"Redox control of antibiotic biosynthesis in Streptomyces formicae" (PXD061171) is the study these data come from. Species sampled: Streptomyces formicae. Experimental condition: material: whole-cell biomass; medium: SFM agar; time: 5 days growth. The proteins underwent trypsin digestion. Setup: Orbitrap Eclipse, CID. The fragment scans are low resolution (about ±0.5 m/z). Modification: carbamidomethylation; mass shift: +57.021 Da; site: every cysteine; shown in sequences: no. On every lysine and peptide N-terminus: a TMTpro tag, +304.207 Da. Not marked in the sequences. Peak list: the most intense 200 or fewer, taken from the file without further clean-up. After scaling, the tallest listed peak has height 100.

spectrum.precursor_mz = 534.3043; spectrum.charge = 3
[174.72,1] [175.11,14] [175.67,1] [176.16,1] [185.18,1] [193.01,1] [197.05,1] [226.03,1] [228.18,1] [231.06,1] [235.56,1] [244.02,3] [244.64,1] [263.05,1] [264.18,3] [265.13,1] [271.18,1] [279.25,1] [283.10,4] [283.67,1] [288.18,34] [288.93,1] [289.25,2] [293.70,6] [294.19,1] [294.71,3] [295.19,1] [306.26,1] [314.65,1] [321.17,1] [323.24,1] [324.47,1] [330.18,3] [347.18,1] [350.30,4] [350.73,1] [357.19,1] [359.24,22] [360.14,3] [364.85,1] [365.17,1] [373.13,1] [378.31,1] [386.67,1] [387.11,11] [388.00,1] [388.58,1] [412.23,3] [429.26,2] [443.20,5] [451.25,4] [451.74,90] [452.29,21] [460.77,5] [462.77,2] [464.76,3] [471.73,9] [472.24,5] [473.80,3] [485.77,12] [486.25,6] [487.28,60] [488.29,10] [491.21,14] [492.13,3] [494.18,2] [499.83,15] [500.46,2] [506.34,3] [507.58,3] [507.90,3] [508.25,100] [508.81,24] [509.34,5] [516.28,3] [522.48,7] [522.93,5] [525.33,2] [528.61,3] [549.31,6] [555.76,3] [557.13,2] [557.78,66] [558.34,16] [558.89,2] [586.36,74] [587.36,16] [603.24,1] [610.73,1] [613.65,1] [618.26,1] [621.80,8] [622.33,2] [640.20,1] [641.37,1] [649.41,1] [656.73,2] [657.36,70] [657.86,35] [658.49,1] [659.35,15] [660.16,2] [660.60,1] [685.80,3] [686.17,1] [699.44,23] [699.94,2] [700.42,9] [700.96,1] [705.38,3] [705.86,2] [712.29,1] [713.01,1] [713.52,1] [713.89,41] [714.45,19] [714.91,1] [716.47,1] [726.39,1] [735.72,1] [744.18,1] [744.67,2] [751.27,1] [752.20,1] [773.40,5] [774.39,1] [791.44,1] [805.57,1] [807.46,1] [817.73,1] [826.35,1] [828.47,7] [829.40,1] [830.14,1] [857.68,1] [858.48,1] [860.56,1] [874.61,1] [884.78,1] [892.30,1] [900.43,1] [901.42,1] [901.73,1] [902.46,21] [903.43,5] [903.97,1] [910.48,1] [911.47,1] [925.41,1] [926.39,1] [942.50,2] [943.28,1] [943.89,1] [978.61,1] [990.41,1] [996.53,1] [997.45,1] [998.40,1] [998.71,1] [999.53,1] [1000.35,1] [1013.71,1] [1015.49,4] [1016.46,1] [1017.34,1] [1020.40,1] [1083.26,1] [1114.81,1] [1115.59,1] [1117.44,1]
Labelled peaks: y1 +R 175.11 | y2 +I 288.18 | y3 +A 359.24 | y4 +Q 487.28 | y5 +V 586.36 | y5++ 293.70 | y6 +L 699.44 | y6++ 350.30 | y7 +E 828.47 | y8 +N 942.50 | y8++ 471.73 | y10++ +PA 555.76 | b2 +DA 491.21 | b4 +PA 659.35 | b5 +N 773.40 | b5++ 387.11 | b6 +E 902.46 | b6++ 451.74 | b7 +L 1015.49 | b7++ 508.25 | b8++ +V 557.78 | b9++ +Q 621.80 | b10++ +A 657.36 | b11++ +I 713.89 | y3 13C 360.14 | y4 13C 488.29 | b2 13C 492.13 | y5 13C 587.36 | b4 13C 660.16 | b5 13C 774.39 | y7 13C 829.40 | b6 13C 903.43 | b7 13C 1016.46
Putative peptide: DAPANELVQAIR
Conf.: secure
Alternatives: none
Mods: only the fixed ones
Monoisotopic mass: 1599.8905 Da
Precursor error: +0.3 ppm
Intensity explained: 69%
Neutral mass: 1599.891 Da